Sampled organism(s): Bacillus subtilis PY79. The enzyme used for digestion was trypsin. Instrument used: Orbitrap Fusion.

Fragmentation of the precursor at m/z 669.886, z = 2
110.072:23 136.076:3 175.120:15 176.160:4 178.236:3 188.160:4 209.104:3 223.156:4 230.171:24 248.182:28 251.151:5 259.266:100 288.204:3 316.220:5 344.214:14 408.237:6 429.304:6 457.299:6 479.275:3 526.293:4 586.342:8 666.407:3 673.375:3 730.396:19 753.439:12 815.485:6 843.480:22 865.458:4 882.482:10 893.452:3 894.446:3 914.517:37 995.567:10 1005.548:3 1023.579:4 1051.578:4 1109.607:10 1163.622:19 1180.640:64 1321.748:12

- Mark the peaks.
  y1 175.120
y2 288.204
y6 666.407
y7 753.439
y8 882.482
y9 995.567
b1 344.214
b2 457.299
b3 586.342
b4 673.375
b5 730.396
b6 843.480
b7 914.517
b8 1051.578
b8++ 526.293
y3-NH3 408.237
y4-NH3 479.275
y8-NH3 865.458
a1 316.220
a2 429.304
a6 815.485
a8 1023.579
AH internal 209.104
HI-CO internal 223.156
HI internal 251.151
immonium H 110.072
tag ion 230.171

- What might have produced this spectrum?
  (tmt)-NIESGIAHIR
How sure: almost certain

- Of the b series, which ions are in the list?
  b1, b2, b3, b4, b5, b6, b7 and b8.